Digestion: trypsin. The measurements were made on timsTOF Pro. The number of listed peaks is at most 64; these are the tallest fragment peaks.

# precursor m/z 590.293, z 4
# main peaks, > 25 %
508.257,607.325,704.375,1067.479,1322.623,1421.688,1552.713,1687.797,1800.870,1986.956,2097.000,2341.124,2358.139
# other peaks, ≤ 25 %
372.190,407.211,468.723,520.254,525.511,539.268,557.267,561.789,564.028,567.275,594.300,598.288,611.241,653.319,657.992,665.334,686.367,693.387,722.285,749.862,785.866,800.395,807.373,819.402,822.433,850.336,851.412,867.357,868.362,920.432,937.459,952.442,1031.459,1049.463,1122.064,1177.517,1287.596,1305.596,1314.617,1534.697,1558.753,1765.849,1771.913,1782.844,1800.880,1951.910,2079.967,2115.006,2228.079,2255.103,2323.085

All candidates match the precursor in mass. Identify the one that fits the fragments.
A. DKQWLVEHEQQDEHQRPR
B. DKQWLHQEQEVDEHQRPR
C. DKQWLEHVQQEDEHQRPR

Answer: C
Match counts for b and y ions: 11 for A, 11 for B and 14 for C.

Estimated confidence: 99%
Peak assignments: 372.190 -> b3, 520.254 -> y12^3+, 693.387 -> y5, 800.395 -> b6, 822.433 -> y6, 920.432 -> b7-NH3, 937.459 -> b7, 1049.463 -> y8-NH3, 1122.064 -> y17^2+, 1305.596 -> y10-NH3, 1322.623 -> y10, 1421.688 -> b11, 1558.753 -> y12, 1687.797 -> y13, 1782.844 -> y14-H2O, 1800.870 -> y14, 1986.956 -> y15, 2097.000 -> y16-H2O, 2115.006 -> y16, 2358.139 -> parent